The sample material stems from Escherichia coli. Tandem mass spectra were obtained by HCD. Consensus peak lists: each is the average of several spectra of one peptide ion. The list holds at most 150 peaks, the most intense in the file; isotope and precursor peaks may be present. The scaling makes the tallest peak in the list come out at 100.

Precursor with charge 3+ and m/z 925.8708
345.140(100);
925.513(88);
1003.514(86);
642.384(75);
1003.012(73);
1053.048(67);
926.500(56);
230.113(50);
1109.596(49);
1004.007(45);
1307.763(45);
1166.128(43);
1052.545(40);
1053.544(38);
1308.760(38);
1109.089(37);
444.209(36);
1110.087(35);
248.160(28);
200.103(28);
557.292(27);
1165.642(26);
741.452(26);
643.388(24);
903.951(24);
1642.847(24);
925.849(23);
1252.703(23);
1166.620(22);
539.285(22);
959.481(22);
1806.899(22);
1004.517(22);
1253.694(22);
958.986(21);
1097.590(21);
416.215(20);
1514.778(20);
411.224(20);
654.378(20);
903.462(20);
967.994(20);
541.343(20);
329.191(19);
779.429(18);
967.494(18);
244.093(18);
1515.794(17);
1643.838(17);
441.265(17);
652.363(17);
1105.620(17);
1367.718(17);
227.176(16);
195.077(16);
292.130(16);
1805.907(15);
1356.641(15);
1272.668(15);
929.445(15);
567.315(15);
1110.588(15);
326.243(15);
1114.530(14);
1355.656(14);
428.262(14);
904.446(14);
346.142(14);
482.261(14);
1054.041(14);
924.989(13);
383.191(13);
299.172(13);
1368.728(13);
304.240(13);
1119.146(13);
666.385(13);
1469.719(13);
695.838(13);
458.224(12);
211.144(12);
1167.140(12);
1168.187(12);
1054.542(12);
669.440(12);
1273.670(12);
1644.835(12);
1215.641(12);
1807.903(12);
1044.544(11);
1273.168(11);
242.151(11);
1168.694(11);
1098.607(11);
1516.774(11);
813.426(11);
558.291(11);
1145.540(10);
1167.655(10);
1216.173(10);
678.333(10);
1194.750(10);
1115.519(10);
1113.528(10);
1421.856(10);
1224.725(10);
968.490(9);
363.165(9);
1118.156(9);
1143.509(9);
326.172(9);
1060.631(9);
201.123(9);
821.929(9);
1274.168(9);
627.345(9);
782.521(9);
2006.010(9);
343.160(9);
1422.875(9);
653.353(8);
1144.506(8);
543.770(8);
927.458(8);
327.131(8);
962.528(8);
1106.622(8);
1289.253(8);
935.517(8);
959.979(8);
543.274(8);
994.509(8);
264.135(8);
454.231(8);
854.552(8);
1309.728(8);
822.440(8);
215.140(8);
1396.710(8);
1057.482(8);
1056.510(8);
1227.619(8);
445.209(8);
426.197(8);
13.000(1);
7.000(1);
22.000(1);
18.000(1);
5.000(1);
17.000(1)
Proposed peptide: AQQIVDATDKLAVN(deam)IGLEILKLVPGR
Reliability: 90%
Modifications: deamidation on N14
Molecular formula: C124H215N33O38
Matched intensity: 10%
Assigned peaks: {"329.191": "y3", "428.262": "y4", "541.343": "y5", "669.440": "y6", "782.521": "y7", "1194.750": "y11", "1168.187": "y22(2+)", "1224.725": "y23(2+)", "200.103": "b2", "1118.156": "b21(2+)", "1052.545": "b10-H2O", "1165.642": "b11-H2O", "1053.544": "b10-H2O 13C", "1054.542": "b10-H2O 13C2", "1168.694": "y22(2+) 13C"}